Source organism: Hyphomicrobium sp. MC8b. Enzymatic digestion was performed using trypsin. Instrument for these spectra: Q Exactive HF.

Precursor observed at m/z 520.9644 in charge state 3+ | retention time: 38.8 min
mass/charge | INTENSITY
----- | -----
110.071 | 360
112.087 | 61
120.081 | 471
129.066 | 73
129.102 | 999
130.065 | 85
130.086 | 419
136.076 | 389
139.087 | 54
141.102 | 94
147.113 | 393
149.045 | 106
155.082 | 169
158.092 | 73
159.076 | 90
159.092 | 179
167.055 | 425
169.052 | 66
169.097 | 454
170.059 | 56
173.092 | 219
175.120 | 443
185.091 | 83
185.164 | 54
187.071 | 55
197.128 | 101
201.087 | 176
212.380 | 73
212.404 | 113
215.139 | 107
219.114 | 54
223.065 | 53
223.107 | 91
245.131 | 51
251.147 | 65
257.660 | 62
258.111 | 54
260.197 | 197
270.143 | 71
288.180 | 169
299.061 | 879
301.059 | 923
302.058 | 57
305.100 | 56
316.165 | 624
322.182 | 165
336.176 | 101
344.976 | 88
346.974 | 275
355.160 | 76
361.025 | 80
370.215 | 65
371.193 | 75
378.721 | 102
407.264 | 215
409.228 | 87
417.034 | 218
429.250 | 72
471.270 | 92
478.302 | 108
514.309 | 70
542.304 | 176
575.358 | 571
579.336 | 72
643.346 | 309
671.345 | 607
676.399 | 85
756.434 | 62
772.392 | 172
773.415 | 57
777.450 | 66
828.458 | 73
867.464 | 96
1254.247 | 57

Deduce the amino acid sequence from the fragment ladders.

Precursor at m/z 520.9644 and 3+, hence neutral mass 1559.871 Da.

The y series is read from the C-terminus and starts from water plus a proton (19.018):
y1 147.113: +128.095 = K
y2 260.197: +113.084 = L/I
y3 407.264: +147.067 = F
y4 478.302: +71.038 = A
y5 575.358: +97.056 = P
y6 676.399: +101.041 = T
y7 777.450: +101.051 = T
From the final y ion to the full peptide (MH+): 783.43 = an unread stretch

b ladder, starting at 1.007 for a proton, read from the N-terminus:
b 471.270: +470.263 = an unread stretch
b 542.304: +71.034 = A
b 671.345: +129.041 = E

The complement of y 777.450 lies 113.09 from b 671.345: L/I

What the steps support is <gap 470.263>AELTTPAFLK; they leave the rest open. L stands for leucine or isoleucine, which have the same mass.

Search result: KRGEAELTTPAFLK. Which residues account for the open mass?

470.263 Da is KRGE, whose residues add up to 470.260.
Its calculated mass is 1559.867 Da, and the precursor gives 1559.871.

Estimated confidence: near certain, 99%
Fragment matches: y1 at 147.11, y2 at 260.20, y3 at 407.26, y4 at 478.30, y5 at 575.36, y5(2+) at 288.18, y6 at 676.40, y7 at 777.45, b4 at 471.27, b5 at 542.30, b6 at 671.35, b6(2+) at 336.18, y1-H2O at 129.10, y1-NH3 at 130.09, b8-H2O at 867.46, a5 at 514.31, int. GEA at 258.11, int. TPA at 270.14, int. PAF at 316.17, int. TTPA at 371.19, int. PAFL at 429.25, Imm-R-NH3 at 112.09, Imm-F at 120.08